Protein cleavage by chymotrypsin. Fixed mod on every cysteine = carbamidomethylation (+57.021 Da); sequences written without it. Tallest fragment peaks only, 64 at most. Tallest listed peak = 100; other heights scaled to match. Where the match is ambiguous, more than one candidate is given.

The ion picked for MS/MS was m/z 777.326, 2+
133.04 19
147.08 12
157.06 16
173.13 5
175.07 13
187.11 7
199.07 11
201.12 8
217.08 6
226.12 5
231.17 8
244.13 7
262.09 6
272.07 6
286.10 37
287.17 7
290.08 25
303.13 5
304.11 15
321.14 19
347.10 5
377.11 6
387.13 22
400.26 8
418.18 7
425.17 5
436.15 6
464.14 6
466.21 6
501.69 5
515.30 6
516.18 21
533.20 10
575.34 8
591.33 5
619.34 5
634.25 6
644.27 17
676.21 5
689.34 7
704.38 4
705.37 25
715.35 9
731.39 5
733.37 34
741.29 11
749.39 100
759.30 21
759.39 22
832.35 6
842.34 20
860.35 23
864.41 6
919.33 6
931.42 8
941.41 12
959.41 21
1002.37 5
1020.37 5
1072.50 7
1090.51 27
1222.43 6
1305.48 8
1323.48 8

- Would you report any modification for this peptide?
  No reportable modification.

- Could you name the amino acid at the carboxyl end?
  L/I = leucine or isoleucine.

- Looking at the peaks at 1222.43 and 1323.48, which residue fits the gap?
  Spacing 101.05 -> threonine (T), residue mass 101.05.

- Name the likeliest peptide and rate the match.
  SSECPECEKDTVL - 0.99

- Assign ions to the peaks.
  286.10: b(3)-18
1090.51: y(9)
387.13: internal ECP
516.18: internal ECPE
759.30: internal PECEKD
133.04: immonium C(cam)
644.27: internal PECEK
157.06: b(2)-18
304.11: b(3)
175.07: b(2)
147.08: a(2)
533.20: internal CEKD
1305.48: b(11)-18
231.17: y(2)
1323.48: b(11)
575.34: y(5)
1072.50: y(9)-18
418.18: internal CEK
464.14: b(4)
377.11: internal SEC
1222.43: b(10)
864.41: y(7)
436.15: a(4)
704.38: y(6)

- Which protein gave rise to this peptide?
  Vitellogenin-1 (vit-1, P55155), residues 222 to 234.

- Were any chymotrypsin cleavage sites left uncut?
  Missed cleavages: none.